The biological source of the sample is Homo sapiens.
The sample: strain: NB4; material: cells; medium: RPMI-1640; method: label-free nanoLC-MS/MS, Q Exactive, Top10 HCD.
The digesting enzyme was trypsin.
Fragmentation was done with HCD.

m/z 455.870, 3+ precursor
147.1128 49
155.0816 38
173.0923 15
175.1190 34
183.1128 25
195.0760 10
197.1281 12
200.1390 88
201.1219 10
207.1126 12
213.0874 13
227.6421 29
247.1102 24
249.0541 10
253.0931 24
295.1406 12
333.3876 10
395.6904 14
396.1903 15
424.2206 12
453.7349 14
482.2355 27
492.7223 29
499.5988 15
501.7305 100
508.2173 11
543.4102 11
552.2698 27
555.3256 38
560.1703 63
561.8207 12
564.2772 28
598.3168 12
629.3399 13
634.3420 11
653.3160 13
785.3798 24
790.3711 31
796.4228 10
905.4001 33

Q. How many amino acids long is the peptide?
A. A total of 11 residues.

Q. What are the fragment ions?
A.
mz,ion
147.1128,y1
552.2698,y4
653.3160,y5
790.3711,y6
395.6904,y6++
905.4001,y7
501.7305,y8++
492.7223,y8-H2O++
173.0923,a2
396.1903,y6++ isotope

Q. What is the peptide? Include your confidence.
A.
  EAYPDHTQ[+0.9840]FEK, secure

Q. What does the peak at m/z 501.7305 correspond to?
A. mz=501.7305; ion=y8++; description=the last 8 residues (PDHTQFEK), charge 2+

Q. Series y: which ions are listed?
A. y1, y4, y5, y6, y7 and y8.

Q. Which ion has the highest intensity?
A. m/z 501.7305 corresponds to y8++, i.e. the last 8 residues (PDHTQFEK), charge 2+.